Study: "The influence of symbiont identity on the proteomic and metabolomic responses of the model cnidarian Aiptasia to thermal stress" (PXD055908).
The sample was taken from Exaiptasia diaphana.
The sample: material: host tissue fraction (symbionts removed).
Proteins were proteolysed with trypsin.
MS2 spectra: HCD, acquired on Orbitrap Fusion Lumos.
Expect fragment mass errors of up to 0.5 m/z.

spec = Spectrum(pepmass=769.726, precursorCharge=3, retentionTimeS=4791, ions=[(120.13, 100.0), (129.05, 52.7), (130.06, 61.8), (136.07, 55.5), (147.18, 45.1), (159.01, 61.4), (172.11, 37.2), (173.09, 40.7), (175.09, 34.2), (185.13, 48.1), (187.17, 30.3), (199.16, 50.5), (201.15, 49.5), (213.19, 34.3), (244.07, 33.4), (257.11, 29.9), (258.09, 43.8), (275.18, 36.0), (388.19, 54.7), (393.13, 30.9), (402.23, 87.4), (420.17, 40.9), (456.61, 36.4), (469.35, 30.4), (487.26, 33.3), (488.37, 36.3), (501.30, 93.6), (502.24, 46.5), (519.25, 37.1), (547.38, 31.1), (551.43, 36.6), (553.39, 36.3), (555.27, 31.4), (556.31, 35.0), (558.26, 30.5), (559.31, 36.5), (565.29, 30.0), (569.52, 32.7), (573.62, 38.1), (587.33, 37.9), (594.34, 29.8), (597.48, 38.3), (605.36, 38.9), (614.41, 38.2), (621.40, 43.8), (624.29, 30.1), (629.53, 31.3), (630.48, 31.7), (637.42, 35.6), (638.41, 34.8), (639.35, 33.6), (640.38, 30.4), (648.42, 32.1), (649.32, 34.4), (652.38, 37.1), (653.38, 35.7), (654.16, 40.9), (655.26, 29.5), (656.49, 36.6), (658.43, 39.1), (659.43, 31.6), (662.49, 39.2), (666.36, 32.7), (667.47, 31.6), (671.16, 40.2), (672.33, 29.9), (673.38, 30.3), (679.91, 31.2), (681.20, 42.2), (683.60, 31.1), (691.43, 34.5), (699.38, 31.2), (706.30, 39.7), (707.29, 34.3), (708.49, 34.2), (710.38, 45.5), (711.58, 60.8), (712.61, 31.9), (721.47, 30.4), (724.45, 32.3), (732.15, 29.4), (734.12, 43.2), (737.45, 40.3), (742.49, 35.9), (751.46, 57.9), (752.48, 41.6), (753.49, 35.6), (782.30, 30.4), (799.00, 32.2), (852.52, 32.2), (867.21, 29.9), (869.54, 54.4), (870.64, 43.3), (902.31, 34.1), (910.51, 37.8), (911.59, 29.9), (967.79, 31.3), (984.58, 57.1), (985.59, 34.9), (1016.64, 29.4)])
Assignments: y1 +K = 147.18; y2 +Q = 275.18; y3 +L = 388.19; y4 +L = 501.30; y5 +I = 614.41; y6 +P = 711.58; y8 +TG = 869.54; y9 +D = 984.58; b2 +(+57.02)-GG = 172.11; b4 +FT = 420.17; b5 +V = 519.25; b6 +F = 666.36; b12^2 = 662.49; b15^2 +DTG = 799.00; y2-18 = 257.11; imm(F) = 120.13; imm(W) = 159.01; y6 isotope = 712.61; y9 isotope = 985.59
Putative peptide: (+57.02)-GGFTVFWADDGLDTGPILLQK (prob. 70%)
Measured neutral mass: 2306.156 Da